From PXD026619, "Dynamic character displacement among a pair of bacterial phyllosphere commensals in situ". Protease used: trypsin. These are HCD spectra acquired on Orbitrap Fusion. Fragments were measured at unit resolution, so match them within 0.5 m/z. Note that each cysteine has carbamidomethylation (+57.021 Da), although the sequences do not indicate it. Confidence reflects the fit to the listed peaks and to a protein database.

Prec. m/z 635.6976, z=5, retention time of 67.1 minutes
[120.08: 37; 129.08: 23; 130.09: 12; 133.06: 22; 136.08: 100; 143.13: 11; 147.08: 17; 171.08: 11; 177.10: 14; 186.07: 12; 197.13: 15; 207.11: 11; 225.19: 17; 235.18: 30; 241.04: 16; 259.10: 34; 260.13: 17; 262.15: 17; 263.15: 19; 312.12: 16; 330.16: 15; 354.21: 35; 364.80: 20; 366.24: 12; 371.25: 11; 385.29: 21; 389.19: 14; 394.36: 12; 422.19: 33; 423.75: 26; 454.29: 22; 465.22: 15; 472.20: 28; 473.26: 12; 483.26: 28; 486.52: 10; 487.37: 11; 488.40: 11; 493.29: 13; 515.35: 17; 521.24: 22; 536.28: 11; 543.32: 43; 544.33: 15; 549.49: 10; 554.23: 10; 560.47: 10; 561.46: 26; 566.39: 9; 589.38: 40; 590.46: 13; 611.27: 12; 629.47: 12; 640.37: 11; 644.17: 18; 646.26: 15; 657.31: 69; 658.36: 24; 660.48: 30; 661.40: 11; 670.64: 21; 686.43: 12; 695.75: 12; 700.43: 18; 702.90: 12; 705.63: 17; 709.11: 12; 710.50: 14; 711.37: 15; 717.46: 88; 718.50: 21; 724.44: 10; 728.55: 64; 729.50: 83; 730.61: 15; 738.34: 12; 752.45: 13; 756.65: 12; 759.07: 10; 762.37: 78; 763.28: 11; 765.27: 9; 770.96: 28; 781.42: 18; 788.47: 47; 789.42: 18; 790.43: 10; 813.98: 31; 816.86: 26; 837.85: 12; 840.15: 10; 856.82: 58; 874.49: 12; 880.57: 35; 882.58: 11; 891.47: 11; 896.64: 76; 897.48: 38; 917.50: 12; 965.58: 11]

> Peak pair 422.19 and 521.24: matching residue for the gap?
The gap amounts to 99.05; the matching residue is valine (V) at residue mass 99.07.

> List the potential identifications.
1. RVESANAYVANAHPDCLHDCIFLVCDK, probability 0.99

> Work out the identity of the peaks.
{"Imm-Y": 136.08, "y19+++": 762.37, "y14++": 896.64, "b6": 657.31, "b5": 543.32, "Imm-F": 120.08, "y3": 422.19, "b4": 472.20, "b6 iso1": 658.36, "b4-H2O": 454.29, "y4": 521.24, "b3": 385.29, "b7++": 364.80, "y6": 781.42, "y2": 262.15, "y1": 147.08, "b7-NH3": 711.37, "b5 iso1": 544.33, "b8": 891.47}

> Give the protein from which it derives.
Transcriptional repressor (N4G62_09290, A0ABU5LR83, Sphingomonas sanguinis), residues 85 to 111.

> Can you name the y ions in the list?
y1, y2, y3, y4, y6, y14 and y19.

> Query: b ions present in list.
b3, b4, b5, b6, b7 and b8.